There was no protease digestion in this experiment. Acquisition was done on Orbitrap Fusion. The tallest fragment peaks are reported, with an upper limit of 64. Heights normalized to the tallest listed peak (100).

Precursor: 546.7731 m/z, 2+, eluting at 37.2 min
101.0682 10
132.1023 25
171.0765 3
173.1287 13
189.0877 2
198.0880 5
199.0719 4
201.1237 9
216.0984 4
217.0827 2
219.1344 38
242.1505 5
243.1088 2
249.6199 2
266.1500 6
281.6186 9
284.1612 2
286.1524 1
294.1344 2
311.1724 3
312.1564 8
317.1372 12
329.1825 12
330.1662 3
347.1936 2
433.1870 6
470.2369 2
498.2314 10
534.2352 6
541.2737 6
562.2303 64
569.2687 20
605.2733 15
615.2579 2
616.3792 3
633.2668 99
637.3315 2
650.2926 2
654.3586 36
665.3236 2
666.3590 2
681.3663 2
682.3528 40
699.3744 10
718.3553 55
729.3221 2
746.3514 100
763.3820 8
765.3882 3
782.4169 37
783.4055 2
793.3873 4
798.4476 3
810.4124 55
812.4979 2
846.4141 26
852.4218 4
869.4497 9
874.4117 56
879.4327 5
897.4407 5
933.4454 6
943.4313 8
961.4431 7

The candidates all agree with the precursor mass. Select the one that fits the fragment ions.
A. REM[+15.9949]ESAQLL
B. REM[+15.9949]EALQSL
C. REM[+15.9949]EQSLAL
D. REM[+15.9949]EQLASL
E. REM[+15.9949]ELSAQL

B, REM[+15.9949]EALQSL. Compare the matched b and y ions: 6 for A, 12 for B, 6 for C, 8 for D and 6 for E.

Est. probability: 99%
Fragment annotation: 746.3514 is b6; 633.2668 is b5; 562.2303 is b4; 874.4117 is b7; 718.3553 is a6; 810.4124 is b7-CH4SO; 682.3528 is b6-CH4SO; 219.1344 is y2; 846.4141 is a7; 132.1023 is y1; 569.2687 is b5-CH4SO; 605.2733 is a5; 329.1825 is y3-H2O; 317.1372 is b5^2; 498.2314 is b4-CH4SO; 201.1237 is y2-H2O; 281.6186 is b4^2; 943.4313 is b8-H2O; 961.4431 is b8; 433.1870 is b3; 534.2352 is a4; 933.4454 is a8; 897.4407 is b8-CH4SO; 242.1505 is int LQ; 198.0880 is int QS-H2O; 216.0984 is int QS; 330.1662 is y3-NH3; 615.2579 is b5-H2O; 347.1936 is y3; 729.3221 is b6-NH3; 286.1524 is b2